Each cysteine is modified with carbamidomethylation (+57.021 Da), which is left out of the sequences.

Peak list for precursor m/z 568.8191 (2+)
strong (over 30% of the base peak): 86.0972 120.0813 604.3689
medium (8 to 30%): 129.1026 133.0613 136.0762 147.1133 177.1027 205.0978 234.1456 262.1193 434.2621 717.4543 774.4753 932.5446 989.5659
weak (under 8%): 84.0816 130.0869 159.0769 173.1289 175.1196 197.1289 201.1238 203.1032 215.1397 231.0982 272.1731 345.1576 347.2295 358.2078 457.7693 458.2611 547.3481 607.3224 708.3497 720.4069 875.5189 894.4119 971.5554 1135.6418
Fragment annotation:
K-NH3 immonium: 84.0816
L/I immonium: 86.0972
F immonium: 120.0813
y1-H2O: 129.1026
y1-NH3: 130.0869
y1: 147.1133
int GT: 159.0769
int LS-CO: 173.1289
a2: 177.1027
int LS: 201.1238
b2: 205.0978
y2: 234.1456
b3: 262.1193
b4-H2O: 345.1576
y3: 347.2295
y4: 434.2621
y10-H2O++: 457.7693
y10-NH3++: 458.2611
y5: 547.3481
y6: 604.3689
y7: 717.4543
y8: 774.4753
y9: 875.5189
y10: 932.5446
y11-H2O: 971.5554
y11: 989.5659
ID: FGGTGLGLSISK [99%]
Modified residues: none
Elemental formula: C51H85N13O16
Calculated monoisotopic mass: 1135.6237 Da
Precursor mass error: -0.1 ppm
Bonds covered: 11 of 11
Source protein: histidine kinase (SMACR_00616, A0A8S8ZHC5)
Position in protein: 898-909

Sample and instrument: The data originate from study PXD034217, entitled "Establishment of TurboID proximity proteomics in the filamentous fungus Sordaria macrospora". The origin of the sample is Sordaria macrospora. The sample: material: mycelium; medium: Sordaria Westergaard's medium with 50 nM biotin and 40 mg/L arginine; time: 4 days growth; treatment: biotin boost 10 µM, 30 min; extract: biotin affinity purification (Strep-Tactin). Enzyme used for proteolysis: trypsin. Note that the instrument was Q Exactive HF. Peaks come from MaxQuant's processed lists, in which most multiply charged fragments are given as 1+.